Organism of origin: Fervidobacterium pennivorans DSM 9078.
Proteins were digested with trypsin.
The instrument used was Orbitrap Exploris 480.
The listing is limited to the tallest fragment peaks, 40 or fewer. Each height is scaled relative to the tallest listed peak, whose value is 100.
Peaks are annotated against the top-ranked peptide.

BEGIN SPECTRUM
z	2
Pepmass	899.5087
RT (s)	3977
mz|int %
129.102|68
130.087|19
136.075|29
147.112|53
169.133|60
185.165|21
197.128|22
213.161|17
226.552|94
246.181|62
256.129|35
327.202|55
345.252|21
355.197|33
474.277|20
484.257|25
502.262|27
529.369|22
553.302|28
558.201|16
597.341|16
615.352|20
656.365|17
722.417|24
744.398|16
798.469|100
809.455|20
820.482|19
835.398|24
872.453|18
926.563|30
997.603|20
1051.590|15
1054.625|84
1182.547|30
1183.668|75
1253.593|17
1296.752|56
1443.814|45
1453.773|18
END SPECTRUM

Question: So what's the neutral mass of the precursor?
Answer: First m/z − 1.00728, then × 2: 1797.003 Da.

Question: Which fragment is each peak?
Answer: 147.112: y1, 246.181: y2, 345.252: y3, 529.369: y5, 798.469: y8, 926.563: y9, 997.603: y10, 1054.625: y11, 1183.668: y12, 1296.752: y13, 1443.814: y14, 722.417: y14++, 820.482: y16++, 256.129: b3, 355.197: b4, 502.262: b5, 615.352: b6, 744.398: b7, 872.453: b9, 1453.773: b15, 129.102: y1-H2O, 130.087: y1-NH3, 484.257: b5-H2O, 597.341: b6-H2O, 327.202: a4, 169.133: int PV-CO, 185.165: int LV-CO, 197.128: int PV, 213.161: int LV

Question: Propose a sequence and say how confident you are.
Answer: {"TGPVFLEGAKPGDALVVK": 0.99}

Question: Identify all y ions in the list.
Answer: y1, y2, y3, y5, y8, y9, y10, y11, y12, y13, y14 and y16.

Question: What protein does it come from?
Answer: Acetamidase/formamidase (Ferpe_0150, H9U9W0), residues 63 to 80.

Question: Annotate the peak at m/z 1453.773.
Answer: m/z: 1453.773 | Ion: b15 | Description: the first 15 residues (TGPVFLEGAKPGDAL), charge 1+

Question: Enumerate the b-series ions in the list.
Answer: b3, b4, b5, b6, b7, b9 and b15.